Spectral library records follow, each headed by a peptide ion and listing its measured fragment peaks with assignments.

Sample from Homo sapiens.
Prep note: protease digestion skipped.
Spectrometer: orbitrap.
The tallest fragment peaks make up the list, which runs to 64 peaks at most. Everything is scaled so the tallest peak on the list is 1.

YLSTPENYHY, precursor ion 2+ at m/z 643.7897
peak(101.071, 0.05)
peak(102.056, 0.03) = immonium E
peak(110.071, 0.11) = immonium H
peak(116.072, 0.01)
peak(119.049, 0.01)
peak(120.081, 0.10)
peak(129.066, 0.01)
peak(129.102, 0.07)
peak(131.224, 0.01)
peak(136.076, 1.00) = immonium Y
peak(140.071, 0.01)
peak(143.082, 0.02)
peak(146.501, 0.01)
peak(165.055, 0.02)
peak(171.076, 0.03)
peak(182.080, 0.08) = y1
peak(187.143, 0.01)
peak(197.128, 0.01)
peak(217.999, 0.04)
peak(218.022, 0.01)
peak(227.104, 0.02) = internal-PE
peak(230.112, 0.01)
peak(230.561, 0.01)
peak(249.159, 0.71) = a2
peak(265.254, 0.01)
peak(277.155, 0.16) = b2
peak(301.130, 0.05) = y2-H2O
peak(319.141, 0.19) = y2
peak(341.145, 0.08) = internal-PEN
peak(346.175, 0.07) = b3-H2O
peak(362.103, 0.01)
peak(364.186, 0.02) = b3
peak(411.673, 0.06) = y6^2
peak(476.213, 0.02)
peak(482.204, 0.05) = y3
peak(504.209, 0.03) = internal-PENY
peak(523.214, 0.02)
peak(566.206, 0.02)
peak(570.204, 0.01)
peak(596.244, 0.05) = y4
peak(613.276, 0.04)
peak(641.263, 0.06) = internal-PENYH
peak(656.269, 0.04)
peak(692.276, 0.02)
peak(725.285, 0.02) = y5
peak(735.153, 0.02)
peak(801.344, 0.03)
peak(804.328, 0.02) = y6-H2O
peak(822.339, 0.39) = y6
peak(829.344, 0.03)
peak(923.395, 0.03) = y7
peak(974.407, 0.04)
peak(977.277, 0.02)
peak(992.404, 0.03) = y8-H2O
peak(993.391, 0.02) = y8-NH3
peak(1010.425, 0.28) = y8
peak(1286.581, 0.08)
Assignment confidence: 99%

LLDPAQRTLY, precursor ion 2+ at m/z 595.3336
peak(84.044, 0.01) = immonium Q-NH3
peak(84.081, 0.02)
peak(86.097, 0.41) = immonium L/I
peak(101.071, 0.01) = immonium Q
peak(120.081, 0.16)
peak(129.102, 0.03)
peak(136.076, 0.09) = immonium Y
peak(165.054, 0.03)
peak(176.107, 0.04)
peak(182.081, 0.07) = y1
peak(185.092, 0.02)
peak(199.180, 0.32) = a2
peak(218.774, 0.02)
peak(221.128, 0.03)
peak(227.175, 0.09) = b2
peak(229.117, 0.01) = internal-LD
peak(320.200, 0.01)
peak(342.202, 0.07) = b3
peak(453.252, 0.01)
peak(552.315, 0.01) = y4
peak(667.387, 0.05) = internal-PAQRTL
peak(680.373, 0.06) = y5
peak(685.396, 0.01)
peak(751.412, 0.10) = y6
peak(830.450, 0.01) = y7-H2O
peak(848.461, 1.00) = y7
peak(946.456, 0.01) = y8-NH3
peak(963.488, 0.23) = y8
peak(1076.562, 0.01) = y9
Assignment confidence: 99%

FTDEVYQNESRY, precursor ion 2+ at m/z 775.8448
peak(110.071, 0.07)
peak(120.081, 0.44) = immonium F
peak(126.055, 0.04)
peak(129.103, 0.15)
peak(136.076, 0.11) = immonium Y
peak(138.055, 0.06)
peak(168.065, 0.05)
peak(176.107, 0.16)
peak(199.072, 0.02) = internal-TD-H2O
peak(204.087, 0.05)
peak(217.082, 0.07) = internal-TD
peak(220.169, 0.02)
peak(221.129, 0.23) = a2
peak(231.113, 0.06) = b2-H2O
peak(240.134, 0.02)
peak(245.077, 0.16) = internal-DE
peak(249.124, 0.13) = b2
peak(277.119, 0.02)
peak(283.094, 0.04)
peak(290.151, 0.04)
peak(292.130, 0.02) = internal-YQ
peak(338.183, 0.02) = y2
peak(344.146, 0.07) = internal-DEV
peak(346.128, 0.16) = internal-TDE
peak(364.151, 0.11) = b3
peak(419.193, 0.07)
peak(425.216, 0.14) = y3
peak(445.194, 0.06) = internal-TDEV
peak(465.199, 0.05) = a4
peak(475.178, 0.03) = b4-H2O
peak(475.244, 0.03)
peak(493.191, 0.13) = b4
peak(548.289, 0.02)
peak(554.258, 0.06) = y4
peak(564.267, 0.03) = a5
peak(574.258, 0.02) = b5-H2O
peak(592.266, 0.02) = b5
peak(658.341, 0.14)
peak(659.327, 0.03)
peak(668.300, 0.19) = y5
peak(675.344, 0.02)
peak(676.350, 0.18)
peak(713.452, 0.02)
peak(730.402, 0.02)
peak(747.420, 0.02)
peak(757.404, 0.04)
peak(778.343, 0.06) = y6-H2O
peak(779.336, 0.06) = y6-NH3
peak(796.361, 0.39) = y6
peak(924.389, 0.02)
peak(942.397, 0.03) = y7-NH3
peak(952.391, 0.03)
peak(959.424, 1.00) = y7
peak(963.436, 0.02)
peak(1058.491, 0.32) = y8
peak(1121.480, 0.02)
peak(1169.518, 0.02) = y9-H2O
peak(1175.453, 0.02)
peak(1187.538, 0.16) = y9
peak(1285.541, 0.02) = y10-NH3
peak(1302.561, 0.23) = y10
peak(1303.548, 0.12)
peak(1310.694, 0.02)
peak(1403.619, 0.06) = y11
Assignment confidence: 99%

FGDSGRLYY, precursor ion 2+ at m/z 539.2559
peak(84.044, 0.02)
peak(84.082, 0.09)
peak(86.097, 0.23) = immonium L/I
peak(87.056, 0.02)
peak(88.040, 0.02) = immonium D
peak(101.071, 0.02)
peak(110.072, 0.04)
peak(120.081, 1.00) = immonium F
peak(129.103, 0.14)
peak(136.076, 0.38) = immonium Y
peak(143.082, 0.01)
peak(143.119, 0.01)
peak(159.092, 0.07)
peak(165.055, 0.10)
peak(170.061, 0.02)
peak(177.103, 0.10) = a2
peak(182.082, 0.18) = y1
peak(187.090, 0.02) = b2-H2O
peak(197.129, 0.02)
peak(200.144, 0.02)
peak(203.103, 0.02)
peak(205.098, 0.13) = b2
peak(218.254, 0.01)
peak(243.151, 0.01)
peak(249.111, 0.02)
peak(255.150, 0.03)
peak(259.124, 0.02)
peak(263.154, 0.03)
peak(272.176, 0.12)
peak(281.150, 0.05)
peak(301.163, 0.02) = internal-SGR
peak(320.124, 0.04) = b3
peak(345.145, 0.02) = y2
peak(369.260, 0.04)
peak(371.231, 0.01)
peak(481.315, 0.02)
peak(499.326, 0.03)
peak(577.310, 0.01)
peak(603.114, 0.01)
peak(620.281, 0.04) = b6
peak(662.388, 0.02)
peak(671.355, 0.07) = y5
peak(692.340, 0.01)
peak(705.374, 0.04)
peak(721.376, 0.01)
peak(733.367, 0.04) = b7
peak(749.364, 0.02)
peak(758.384, 0.25) = y6
peak(779.470, 0.08)
peak(784.408, 0.02)
peak(798.483, 0.01)
peak(801.422, 0.03)
peak(852.245, 0.02)
peak(868.437, 0.08) = a8
peak(873.411, 0.22) = y7
peak(896.425, 0.06) = b8
peak(912.429, 0.02) = y8-H2O
peak(930.432, 0.37) = y8
Assignment confidence: 99%

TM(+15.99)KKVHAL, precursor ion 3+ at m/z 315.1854
peak(72.082, 0.03) = immonium V
peak(74.061, 0.25) = a1
peak(84.045, 0.10)
peak(84.082, 0.26) = immonium K-NH3
peak(84.225, 0.02)
peak(85.065, 0.01)
peak(86.097, 1.00) = immonium L/I
peak(102.056, 0.01)
peak(110.072, 0.08) = immonium H
peak(112.087, 0.01)
peak(113.072, 0.01)
peak(124.039, 0.02)
peak(129.103, 0.32)
peak(132.102, 0.32) = y1
peak(136.076, 0.02)
peak(139.087, 0.02)
peak(139.124, 0.13)
peak(141.066, 0.02)
peak(151.063, 0.02)
peak(157.097, 0.09)
peak(157.134, 0.13)
peak(167.081, 0.04)
peak(185.093, 0.10) = b2-CH4SO
peak(185.129, 0.01) = y2-H2O
peak(203.139, 0.09) = y2
peak(209.104, 0.03) = internal-HA
peak(212.140, 0.03)
peak(214.054, 0.04)
peak(227.115, 0.03)
peak(237.135, 0.04) = internal-VH
peak(249.092, 0.03) = b2
peak(257.198, 0.03) = internal-KK
peak(260.198, 0.02)
peak(299.103, 0.03)
peak(308.173, 0.01) = internal-VHA
peak(324.204, 0.02)
peak(330.205, 0.03)
peak(340.197, 0.03) = y3
peak(365.230, 0.03) = internal-KVH
peak(371.209, 0.04) = b6^2
peak(383.733, 0.02)
peak(406.729, 0.01) = b7^2
peak(415.733, 0.02)
peak(436.270, 0.03) = internal-KVHA
peak(439.269, 0.02) = y4
peak(493.326, 0.09) = internal-KKVH
peak(564.364, 0.06)
peak(567.368, 0.03) = y5
peak(576.368, 0.02)
peak(582.380, 0.02)
peak(629.362, 0.01)
peak(632.367, 0.01)
peak(647.389, 0.01)
peak(677.409, 0.07) = b6-CH4SO
peak(730.436, 0.03)
peak(748.450, 0.04) = b7-CH4SO
peak(778.493, 0.05) = y7-CH4SO
peak(784.452, 0.02)
peak(842.499, 0.03) = y7
peak(943.545, 0.20) = precursor
Assignment confidence: 99%

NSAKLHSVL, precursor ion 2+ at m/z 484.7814
peak(70.029, 0.14)
peak(70.066, 0.20)
peak(72.082, 1.00) = immonium V
peak(74.061, 0.07)
peak(84.081, 0.38) = immonium K-NH3
peak(86.097, 0.50) = immonium L/I
peak(87.056, 0.49) = a1
peak(88.040, 0.23)
peak(110.072, 0.23) = immonium H
peak(115.051, 0.07)
peak(118.086, 0.05)
peak(120.081, 0.05)
peak(129.066, 0.09)
peak(129.103, 0.38)
peak(131.082, 0.04) = internal-SA-CO
peak(132.103, 0.22) = y1
peak(136.076, 0.19)
peak(141.102, 0.05)
peak(157.061, 0.25)
peak(159.077, 0.05) = internal-SA
peak(159.113, 0.28) = internal-SV-CO
peak(174.088, 0.50) = a2
peak(182.082, 0.09)
peak(187.108, 0.27) = internal-SV
peak(187.145, 0.12)
peak(202.082, 0.52) = b2
peak(218.397, 0.09)
peak(225.099, 0.09) = internal-HS
peak(231.172, 0.18) = y2
peak(251.150, 0.12) = internal-LH
peak(273.120, 0.14) = b3
peak(338.181, 0.05) = internal-LHS
peak(361.187, 0.04) = b7-NH3^2
peak(369.699, 0.13) = b7^2
peak(396.725, 0.04)
peak(405.239, 0.07)
peak(410.233, 0.04) = b8-H2O^2
peak(419.236, 0.06) = b8^2
peak(437.252, 0.05) = y4-H2O
peak(448.265, 0.04)
peak(450.281, 0.05) = internal-AKLH
peak(455.264, 0.16) = y4
peak(466.278, 0.11) = internal-KLHS
peak(496.289, 0.11) = b5-H2O
peak(497.276, 0.05) = b5-NH3
peak(514.297, 0.05) = b5
peak(519.305, 0.08)
peak(537.316, 0.17)
peak(565.345, 0.08)
peak(568.349, 0.05) = y5
peak(606.338, 0.04)
peak(618.376, 0.05)
peak(623.364, 0.06) = a6
peak(624.351, 0.11)
peak(634.335, 0.06) = b6-NH3
peak(636.383, 0.11)
peak(651.358, 0.16) = b6
peak(696.438, 0.12) = y6
peak(703.348, 0.05)
peak(720.379, 0.37) = b7-H2O
peak(721.366, 0.09) = b7-NH3
peak(738.383, 0.14) = b7
peak(767.478, 0.18) = y7
peak(854.494, 0.08) = y8
Assignment confidence: 99%